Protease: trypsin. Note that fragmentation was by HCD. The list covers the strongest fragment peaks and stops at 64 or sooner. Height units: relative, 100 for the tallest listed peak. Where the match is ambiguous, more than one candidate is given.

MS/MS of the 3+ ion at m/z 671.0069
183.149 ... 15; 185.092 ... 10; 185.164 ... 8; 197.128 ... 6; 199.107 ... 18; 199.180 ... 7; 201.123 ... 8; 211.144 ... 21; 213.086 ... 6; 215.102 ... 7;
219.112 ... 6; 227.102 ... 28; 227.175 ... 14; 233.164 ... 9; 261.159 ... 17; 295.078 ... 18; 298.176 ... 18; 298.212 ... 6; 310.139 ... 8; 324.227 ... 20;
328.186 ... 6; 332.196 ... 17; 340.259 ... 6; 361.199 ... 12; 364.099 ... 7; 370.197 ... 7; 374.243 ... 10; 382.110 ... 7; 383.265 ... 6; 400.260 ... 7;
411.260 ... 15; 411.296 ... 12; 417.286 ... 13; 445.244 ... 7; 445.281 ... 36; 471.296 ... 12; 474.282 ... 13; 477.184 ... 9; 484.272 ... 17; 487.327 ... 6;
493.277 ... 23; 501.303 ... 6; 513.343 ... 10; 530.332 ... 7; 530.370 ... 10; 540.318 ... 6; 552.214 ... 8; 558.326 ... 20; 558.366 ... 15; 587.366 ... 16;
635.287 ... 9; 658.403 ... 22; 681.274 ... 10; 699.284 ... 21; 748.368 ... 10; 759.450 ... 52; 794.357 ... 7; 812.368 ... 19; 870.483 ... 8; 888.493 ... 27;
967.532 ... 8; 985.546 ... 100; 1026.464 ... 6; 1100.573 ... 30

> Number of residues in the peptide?
The peptide has 17 residues.

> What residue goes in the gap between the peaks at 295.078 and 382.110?
The residue matching the gap of 87.032 is serine (S), residue mass 87.032.

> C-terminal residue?
Arginine [R].

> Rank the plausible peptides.
M[+15.9949]M[+15.9949]SIGFLVDPETALIWR
Match probability: 99%

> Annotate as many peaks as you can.
185.092 is internal DP-CO | 199.107 is internal PE-CO | 199.180 is internal LI-CO | 201.123 is internal SI | 213.086 is internal DP | 215.102 is internal VD | 227.102 is internal PE | 227.175 is internal LI | 233.164 is internal FL-CO | 261.159 is internal FL | 295.078 is b2 | 298.212 is internal ALI | 328.186 is internal LVD | 361.199 is y2 | 364.099 is b3-H2O | 382.110 is b3 | 474.282 is y3 | 477.184 is b4-H2O | 484.272 is y8-H2O 2+ | 493.277 is y8 2+ | 552.214 is b5 | 587.366 is y4 | 635.287 is b6-CH4SO | 658.403 is y5 | 681.274 is b6-H2O | 699.284 is b6 | 748.368 is b7-CH4SO | 759.450 is y6 | 794.357 is b7-H2O | 812.368 is b7 | 870.483 is y7-H2O | 888.493 is y7 | 967.532 is y8-H2O | 985.546 is y8 | 1026.464 is b9 | 1100.573 is y9

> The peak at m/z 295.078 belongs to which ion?
At m/z 295.078: b2, corresponding to the first 2 residues (MM), charge 1+.

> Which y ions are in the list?
y2, y3, y4, y5, y6, y7, y8 and y9.

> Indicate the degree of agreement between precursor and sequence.
With a calculated m/z of 671.0058, the error comes to +1.7 ppm.